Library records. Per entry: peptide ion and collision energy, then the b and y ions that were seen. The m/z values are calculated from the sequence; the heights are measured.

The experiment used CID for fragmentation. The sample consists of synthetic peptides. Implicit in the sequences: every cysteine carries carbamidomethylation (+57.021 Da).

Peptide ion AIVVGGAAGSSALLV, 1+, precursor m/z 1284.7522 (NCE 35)
568.345	10 [b7]
639.382	50 [b8]
696.404	30 [b9]
717.414	20 [y8]
783.436	60 [b10]
870.468	50 [b11]
902.494	50 [y11]
941.505	140 [b12]
1001.563	30 [y12]
1054.589	630 [b13]
1100.631	20 [y13]
1167.673	1000 [b14]

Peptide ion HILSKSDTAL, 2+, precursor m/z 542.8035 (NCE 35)
203.139	10 [y2]
251.150	430 [b2]
304.187	20 [y3]
364.234	70 [b3]
391.214	70 [b7(2+)]
419.214	10 [y4]
441.738	40 [b8(2+)]
451.266	30 [b4]
477.256	210 [b9(2+)]
506.246	20 [y5]
579.361	30 [b5]
634.341	20 [y6]
721.373	140 [y7]
781.420	80 [b7]
834.457	1000 [y8]
882.468	20 [b8]
947.541	140 [y9]
953.505	20 [b9]

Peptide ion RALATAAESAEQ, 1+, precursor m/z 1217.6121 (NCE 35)
513.314	20 [b5]
584.352	30 [b6]
655.389	60 [b7]
784.431	460 [b8]
871.463	50 [b9]
942.500	100 [b10]
990.474	10 [y10]
1071.543	1000 [b11]

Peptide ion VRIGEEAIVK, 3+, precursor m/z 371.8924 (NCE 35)
147.113	171 [y1]
180.136	49 [y3(2+)]
185.134	61 [b3(2+)]
213.645	61 [b4(2+)]
215.655	134 [y4(2+)]
246.181	317 [y2]
256.177	402 [b2]
278.166	512 [b5(2+)]
280.176	61 [y5(2+)]
342.687	695 [b6(2+)]
344.697	207 [y6(2+)]
359.265	1000 [y3]
378.206	195 [b7(2+)]
426.282	183 [b4]
429.750	293 [y8(2+)]
430.302	951 [y4]
434.748	183 [b8(2+)]
484.282	146 [b9(2+)]
507.801	183 [y9(2+)]
555.325	305 [b5]
559.345	366 [y5]
684.367	146 [b6]
688.388	24 [y6]
745.409	24 [y7]
755.405	110 [b7]
868.489	24 [b8]

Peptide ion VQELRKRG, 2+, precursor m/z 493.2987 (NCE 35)
228.134	190 [b2]
232.140	70 [y2]
313.685	40 [b5(2+)]
315.214	940 [y5(2+)]
357.177	120 [b3]
360.235	280 [y3]
379.735	130 [y6(2+)]
443.764	360 [y7(2+)]
455.783	1000 [b7(2+)]
470.261	320 [b4]
626.362	140 [b5]
629.421	30 [y5]
754.457	120 [b6]
758.463	100 [y6]

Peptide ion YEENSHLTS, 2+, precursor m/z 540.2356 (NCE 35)
207.098	80 [y2]
293.113	510 [b2]
320.182	20 [y3]
394.183	10 [y7(2+)]
422.156	100 [b3]
437.190	70 [b7(2+)]
457.241	70 [y4]
458.704	30 [y8(2+)]
487.714	1000 [b8(2+)]
623.231	20 [b5]
658.315	190 [y6]
760.290	90 [b6]
787.358	880 [y7]
873.374	220 [b7]
916.401	80 [y8]
974.421	100 [b8]

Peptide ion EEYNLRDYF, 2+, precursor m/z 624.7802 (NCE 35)
259.092	96 [b2]
329.150	157 [y2]
414.206	12 [y6(2+)]
422.156	36 [b3]
444.177	84 [y3]
460.709	60 [b7(2+)]
495.738	241 [y7(2+)]
536.199	36 [b4]
542.241	566 [b8(2+)]
560.259	24 [y8(2+)]
600.278	1000 [y4]
649.283	72 [b5]
713.362	398 [y5]
805.384	96 [b6]
827.405	410 [y6]
920.411	169 [b7]
990.468	337 [y7]
1083.474	217 [b8]

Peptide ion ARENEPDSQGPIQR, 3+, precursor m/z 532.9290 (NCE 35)
175.119	40 [y1]
257.161	170 [y4(2+)]
285.672	190 [y5(2+)]
300.640	30 [b5(2+)]
303.178	110 [y2]
349.167	20 [b6(2+)]
349.701	100 [y6(2+)]
393.217	180 [y7(2+)]
406.680	80 [b7(2+)]
416.262	50 [y3]
450.196	40 [b8(2+)]
450.730	270 [y8(2+)]
471.231	30 [b4]
499.257	450 [y9(2+)]
513.314	390 [y4]
514.226	1000 [b9(2+)]
542.736	220 [b10(2+)]
570.336	970 [y5]
600.274	530 [b5]
647.805	100 [b12(2+)]
685.321	10 [y12(2+)]
697.326	20 [b6]
698.394	130 [y6]
711.834	170 [b13(2+)]
785.426	60 [y7]
812.353	140 [b7]
899.385	50 [b8]
900.453	40 [y8]
1027.444	50 [b9]
1084.465	30 [b10]

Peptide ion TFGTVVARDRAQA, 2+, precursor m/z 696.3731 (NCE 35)
218.114	25 [y2]
249.123	37 [b2]
289.151	37 [y3]
306.145	37 [b3]
358.694	37 [y6(2+)]
394.212	25 [y7(2+)]
407.193	62 [b4]
416.737	25 [b8(2+)]
443.746	74 [y8(2+)]
445.252	667 [y4]
474.251	25 [b9(2+)]
493.281	25 [y9(2+)]
506.261	111 [b5]
543.804	111 [y10(2+)]
552.301	296 [b10(2+)]
560.279	173 [y5]
572.315	161 [y11(2+)]
587.820	148 [b11(2+)]
605.329	86 [b6]
645.849	99 [y12(2+)]
651.849	1000 [b12(2+)]
676.366	148 [b7]
716.380	49 [y6]
787.417	99 [y7]
832.468	148 [b8]
886.485	62 [y8]
947.495	704 [b9]
985.554	49 [y9]
1086.601	37 [y10]
1103.596	25 [b10]
1174.633	37 [b11]

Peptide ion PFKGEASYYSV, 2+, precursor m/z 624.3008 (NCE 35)
205.118	220 [y2]
245.128	80 [b2]
368.182	180 [y3]
373.223	130 [b3]
430.245	30 [b4]
440.714	80 [b8(2+)]
502.240	20 [y9(2+)]
522.245	260 [b9(2+)]
531.245	110 [y4]
559.287	230 [b5]
565.761	550 [b10(2+)]
575.774	30 [y10(2+)]
630.325	140 [b6]
689.314	90 [y6]
717.357	360 [b7]
818.357	10 [y7]
875.378	100 [y8]
880.420	780 [b8]
1003.473	230 [y9]
1043.483	1000 [b9]
1130.515	120 [b10]
1150.542	70 [y10]

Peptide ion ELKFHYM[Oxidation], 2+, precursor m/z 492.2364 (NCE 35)
166.053	550 [y1]
243.134	40 [b2]
329.117	530 [y2]
371.229	260 [b3]
409.713	130 [b6(2+)]
427.715	1000 [y6(2+)]
466.175	170 [y3]
518.297	40 [b4]
613.244	280 [y4]
655.356	280 [b5]
741.339	230 [y5]
818.420	660 [b6]
854.423	90 [y6]

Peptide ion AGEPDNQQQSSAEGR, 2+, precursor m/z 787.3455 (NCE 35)
232.140	20 [y2]
361.183	30 [y3]
432.220	30 [y4]
470.188	10 [b5]
519.252	60 [y5]
584.231	20 [b6]
606.284	110 [y6]
658.795	1000 [y12(2+)]
712.290	30 [b7]
723.316	20 [y13(2+)]
734.343	100 [y7]
840.348	20 [b8]
862.401	90 [y8]
968.407	30 [b9]
990.460	40 [y9]
1055.439	30 [b10]
1104.503	50 [y10]
1213.508	10 [b12]
1316.583	10 [y12]
1342.551	40 [b13]

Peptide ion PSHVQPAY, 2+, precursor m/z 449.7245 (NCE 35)
182.081	210 [y1]
253.118	50 [y2]
275.143	10 [b5(2+)]
322.151	30 [b3]
323.669	140 [b6(2+)]
350.171	980 [y3]
359.188	1000 [b7(2+)]
401.198	10 [y7(2+)]
421.219	170 [b4]
478.230	110 [y4]
549.278	920 [b5]
646.331	20 [b6]
717.368	370 [b7]